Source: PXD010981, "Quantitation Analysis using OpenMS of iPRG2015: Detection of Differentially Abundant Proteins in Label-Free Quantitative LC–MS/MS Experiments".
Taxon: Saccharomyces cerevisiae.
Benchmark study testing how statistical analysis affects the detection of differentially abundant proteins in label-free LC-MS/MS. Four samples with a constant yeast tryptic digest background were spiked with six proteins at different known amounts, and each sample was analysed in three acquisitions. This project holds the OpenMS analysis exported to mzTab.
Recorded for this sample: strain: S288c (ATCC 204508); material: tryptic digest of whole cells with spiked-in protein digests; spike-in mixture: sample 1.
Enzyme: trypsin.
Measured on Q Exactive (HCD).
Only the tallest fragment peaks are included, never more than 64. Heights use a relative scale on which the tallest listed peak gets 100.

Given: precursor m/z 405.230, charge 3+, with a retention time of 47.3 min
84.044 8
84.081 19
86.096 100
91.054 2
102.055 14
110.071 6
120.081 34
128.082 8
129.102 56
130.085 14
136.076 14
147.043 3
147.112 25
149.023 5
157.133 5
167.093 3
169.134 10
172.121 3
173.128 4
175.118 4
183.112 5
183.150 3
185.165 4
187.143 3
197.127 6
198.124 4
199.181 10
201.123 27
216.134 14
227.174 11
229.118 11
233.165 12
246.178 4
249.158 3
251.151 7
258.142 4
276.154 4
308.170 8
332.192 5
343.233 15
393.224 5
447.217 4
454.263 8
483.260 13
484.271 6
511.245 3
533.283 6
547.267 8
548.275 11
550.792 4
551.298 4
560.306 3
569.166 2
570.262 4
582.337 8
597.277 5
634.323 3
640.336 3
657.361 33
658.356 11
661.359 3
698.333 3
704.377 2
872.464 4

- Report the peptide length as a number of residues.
  A total of 11 residues.

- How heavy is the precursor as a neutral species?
  It comes to 1212.668 Da, via (m/z − 1.00728) × 3.

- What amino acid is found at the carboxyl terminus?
  K = lysine.

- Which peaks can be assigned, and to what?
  {"86.10": "imm L/I", "129.10": "y(1)-H2O", "657.36": "y(6)", "201.12": "a(2)", "147.11": "y(1)", "84.08": "imm K-NH3", "130.09": "y(1)-NH3", "229.12": "b(2)", "454.26": "int(KPID)", "393.22": "y(7)++", "332.19": "y(3)", "447.22": "y(4)", "551.30": "y(10)++ M+1", "550.79": "y(10)++", "560.31": "y(5)", "640.34": "y(6)-NH3"}

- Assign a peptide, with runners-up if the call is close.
  IDLSKPIDNAK
Reliability: 0.99
Close rivals: n/a

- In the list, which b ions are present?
  b2.